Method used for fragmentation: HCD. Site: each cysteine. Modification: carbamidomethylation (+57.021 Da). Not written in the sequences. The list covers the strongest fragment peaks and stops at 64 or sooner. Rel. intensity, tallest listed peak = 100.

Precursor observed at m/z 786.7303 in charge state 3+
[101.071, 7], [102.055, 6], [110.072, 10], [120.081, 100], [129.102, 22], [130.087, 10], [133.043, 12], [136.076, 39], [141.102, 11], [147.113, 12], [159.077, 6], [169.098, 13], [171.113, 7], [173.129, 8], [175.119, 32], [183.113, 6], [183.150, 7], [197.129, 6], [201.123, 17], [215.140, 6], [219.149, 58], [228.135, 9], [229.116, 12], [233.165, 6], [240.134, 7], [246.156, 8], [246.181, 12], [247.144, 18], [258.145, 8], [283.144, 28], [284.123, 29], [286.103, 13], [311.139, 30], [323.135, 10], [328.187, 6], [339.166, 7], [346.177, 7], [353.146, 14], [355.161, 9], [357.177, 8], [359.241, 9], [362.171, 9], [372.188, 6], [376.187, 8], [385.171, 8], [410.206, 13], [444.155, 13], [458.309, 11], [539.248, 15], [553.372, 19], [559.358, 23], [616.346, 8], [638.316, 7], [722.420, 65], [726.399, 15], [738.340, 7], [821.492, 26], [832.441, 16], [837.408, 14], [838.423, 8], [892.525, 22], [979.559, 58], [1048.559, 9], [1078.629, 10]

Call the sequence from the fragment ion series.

A neutral mass of 2357.169 Da follows from the precursor at m/z 786.7303 with charge 3+.

With water plus a proton (19.018) as the starting point, the y ladder from the C-terminus reads:
y1 175.119: +156.101 = R
y2 246.156: +71.037 = A
y3 359.241: +113.085 = L/I
y4 458.309: +99.068 = V
y5 559.358: +101.049 = T
y6 722.420: +163.062 = Y
y7 821.492: +99.072 = V
y8 892.525: +71.033 = A
y9 979.559: +87.034 = S
y10 1078.629: +99.070 = V
Spacing between the final y ion and MH+: 1279.55 = a stretch that the mass alone does not identify

b series, N-terminal residue first, counted from a proton (1.007):
b2 311.139: +310.132 = a gap that could be F + Y
b3 410.206: +99.067 = V
b4 539.248: +129.042 = E
b5 638.316: +99.068 = V
b7 837.408: +199.092 = a gap that could be A + Q

b 837.408 plus y 1078.629 differs from the neutral mass plus two protons by 443.15 = a stretch that the mass alone does not identify

What the steps support is (310.132 Da)VEV(199.092 Da)(443.15 Da)VSAVYTVLAR; they leave the rest open. Read L as L or I.

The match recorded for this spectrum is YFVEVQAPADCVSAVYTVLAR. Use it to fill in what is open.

- YF: calculated 310.132, observed 310.132
- QA: calculated 199.096, observed 199.092
- PADC[Carbamidomethyl]: calculated 443.147, observed 443.15
Peptide mass: 2357.173 Da (calculated).

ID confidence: very high
Assigned peaks:
120.081: F immonium
722.420: y_6
979.559: y_9
219.149: internal FV-CO
136.076: Y immonium
175.119: y_1
311.139: b_2
284.123: internal PAD
283.144: a_2
821.492: y_7
559.358: y_5
892.525: y_8
247.144: internal FV
201.123: internal TV
539.248: b_4
837.408: b_7
444.155: internal PADC
169.098: internal AP
410.206: b_3
133.043: C(cam) immonium
458.309: y_4
141.102: internal AP-CO
1078.629: y_10
355.161: internal APAD
359.241: y_3
228.135: internal VQ
173.129: internal TV-CO
246.156: y_2
376.187: internal FVE
258.145: internal VSA
357.177: internal EVQ
171.113: internal AV
638.316: b_5
339.166: internal EVQ-H2O
240.134: internal APA
101.071: Q immonium
328.187: internal VEV
183.113: internal TV-H2O
159.077: internal SA
102.055: E immonium